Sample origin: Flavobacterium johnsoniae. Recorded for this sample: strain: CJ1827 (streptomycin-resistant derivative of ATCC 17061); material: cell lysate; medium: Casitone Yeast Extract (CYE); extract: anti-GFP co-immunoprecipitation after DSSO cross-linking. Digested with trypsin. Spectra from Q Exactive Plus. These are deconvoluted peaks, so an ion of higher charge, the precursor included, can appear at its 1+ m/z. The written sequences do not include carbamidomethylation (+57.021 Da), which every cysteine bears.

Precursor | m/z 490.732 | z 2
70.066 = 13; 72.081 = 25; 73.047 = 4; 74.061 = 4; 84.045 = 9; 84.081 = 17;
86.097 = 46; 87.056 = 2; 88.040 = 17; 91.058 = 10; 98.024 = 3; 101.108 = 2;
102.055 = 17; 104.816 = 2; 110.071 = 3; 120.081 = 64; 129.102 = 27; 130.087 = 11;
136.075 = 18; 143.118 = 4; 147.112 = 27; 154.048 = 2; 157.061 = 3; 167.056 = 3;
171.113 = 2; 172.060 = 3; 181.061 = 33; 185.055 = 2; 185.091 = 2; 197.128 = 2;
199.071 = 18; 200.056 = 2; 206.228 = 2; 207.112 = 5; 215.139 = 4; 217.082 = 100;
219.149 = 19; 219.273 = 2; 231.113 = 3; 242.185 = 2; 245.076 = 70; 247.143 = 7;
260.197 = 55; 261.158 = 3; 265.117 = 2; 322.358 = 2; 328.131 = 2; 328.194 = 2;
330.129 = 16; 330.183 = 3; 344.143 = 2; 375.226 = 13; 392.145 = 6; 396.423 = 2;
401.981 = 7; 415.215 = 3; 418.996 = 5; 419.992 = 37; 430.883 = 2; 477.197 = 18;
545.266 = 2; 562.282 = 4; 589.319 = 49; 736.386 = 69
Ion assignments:
| m/z | ion |
|---|---|
| 217.08 | a2 |
| 245.08 | b2 |
| 736.39 | y6 |
| 120.08 | imm F |
| 260.20 | y2 |
| 589.32 | y5 |
| 86.10 | imm L/I |
| 129.10 | y1-H2O |
| 147.11 | y1 |
| 72.08 | imm V |
| 219.15 | int(FV-CO) |
| 477.20 | int(FVDD) |
| 102.06 | imm E |
| 84.08 | imm K-NH3 |
| 88.04 | a1 |
| 330.13 | int(VDD) |
| 375.23 | y3 |
| 130.09 | y1-NH3 |
| 84.05 | imm E-H2O |
| 247.14 | int(FV) |
| 392.15 | b3 |
| 344.14 | int(DDL) |
| 101.11 | imm K |
| 242.19 | y2-H2O |
Peptide matches: {"DEFVDDLK": "99%"}
PTMs: none | Molecular formula: C43H65N9O17 | Monoisotopic mass: 979.4498 Da | Bonds covered: 5 of 7 | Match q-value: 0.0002